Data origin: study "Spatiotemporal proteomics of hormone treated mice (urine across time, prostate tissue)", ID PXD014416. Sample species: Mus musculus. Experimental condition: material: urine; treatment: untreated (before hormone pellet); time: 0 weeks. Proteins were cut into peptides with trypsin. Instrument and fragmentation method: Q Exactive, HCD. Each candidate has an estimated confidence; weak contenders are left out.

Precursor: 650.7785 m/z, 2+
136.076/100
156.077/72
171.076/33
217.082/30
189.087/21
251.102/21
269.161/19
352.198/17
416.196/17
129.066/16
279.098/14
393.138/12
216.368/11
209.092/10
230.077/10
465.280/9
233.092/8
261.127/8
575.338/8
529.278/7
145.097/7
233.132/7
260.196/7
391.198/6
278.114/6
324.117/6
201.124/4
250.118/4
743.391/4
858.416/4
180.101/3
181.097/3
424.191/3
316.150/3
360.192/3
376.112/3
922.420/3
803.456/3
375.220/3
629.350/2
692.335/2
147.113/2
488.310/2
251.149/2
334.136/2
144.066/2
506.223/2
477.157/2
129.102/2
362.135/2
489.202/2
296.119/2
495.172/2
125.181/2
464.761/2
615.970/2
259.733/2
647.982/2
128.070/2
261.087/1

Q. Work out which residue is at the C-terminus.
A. Histidine (H).

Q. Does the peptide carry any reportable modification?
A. Yes, namely oxidation on M8.

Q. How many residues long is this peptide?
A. Peptide length = 10 residues.

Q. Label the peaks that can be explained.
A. 136.076 is imm. Y, 156.077 is y1, 189.087 is a2, 217.082 is b2, 230.077 is internal DN, 233.132 is internal IM[+15.9949]-CO, 250.118 is internal NY-CO, 251.102 is internal DY-CO, 251.149 is y2-H2O, 261.127 is internal IM[+15.9949], 269.161 is y2, 278.114 is internal NY, 279.098 is internal DY, 352.198 is y3-CH4SO, 362.135 is b3-H2O, 391.198 is internal NYI, 393.138 is internal YDN, 416.196 is y3, 424.191 is internal YIM[+15.9949], 465.280 is y4-CH4SO, 477.157 is b4-H2O, 495.172 is b4, 506.223 is internal DNYI, 529.278 is y4, 692.335 is y5

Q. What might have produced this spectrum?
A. TDYDNYIM[+15.9949]IH (prob. 99%)

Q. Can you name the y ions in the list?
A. y1, y2, y3, y4 and y5.

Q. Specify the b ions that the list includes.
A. b2 and b4.